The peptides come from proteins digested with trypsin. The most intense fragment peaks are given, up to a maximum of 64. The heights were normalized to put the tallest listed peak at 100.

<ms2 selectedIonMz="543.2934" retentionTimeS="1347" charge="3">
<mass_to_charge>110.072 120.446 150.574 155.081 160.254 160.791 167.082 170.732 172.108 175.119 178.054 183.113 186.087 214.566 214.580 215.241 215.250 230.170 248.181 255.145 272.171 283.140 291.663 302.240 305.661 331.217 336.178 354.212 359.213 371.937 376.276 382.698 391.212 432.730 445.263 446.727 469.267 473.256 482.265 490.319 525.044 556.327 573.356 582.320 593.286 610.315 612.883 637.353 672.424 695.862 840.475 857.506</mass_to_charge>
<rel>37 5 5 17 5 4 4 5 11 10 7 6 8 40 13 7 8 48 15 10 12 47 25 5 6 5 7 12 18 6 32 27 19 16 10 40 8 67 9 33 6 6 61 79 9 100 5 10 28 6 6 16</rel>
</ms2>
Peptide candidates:
1) (+229.16)-ENHPGQVM(+15.99)NK(+229.16), probability 99%
Modifications: a TMT 6/10/11-plex tag on the N-terminus, oxidation on M8 and a TMT 6/10/11-plex tag on K10 | Molecular formula: C63[13C]8H116N18[15N]2O21S | Precursor error: +1.8 ppm | Bond coverage: 8 of 9 | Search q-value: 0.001 | Observed mass: 1626.858 Da | Order not fixed by the main ion series: P4-G5
Ion assignments:
m/z 610.315: b3
m/z 582.320: a3
m/z 473.256: b2
m/z 573.356: y3-CH4SO
m/z 230.170: cleaved tag
m/z 283.140: internal PGQ
m/z 446.727: b6(2+)
m/z 110.072: imm. H
m/z 490.319: y2
m/z 376.276: y1
m/z 672.424: y4-CH4SO
m/z 382.698: b5(2+)
m/z 359.213: b1
m/z 155.081: internal PG
m/z 857.506: y6-CH4SO
m/z 445.263: a2
m/z 637.353: y3
m/z 593.286: b3-NH3
m/z 186.087: internal GQ
m/z 305.661: b3(2+)
m/z 331.217: a1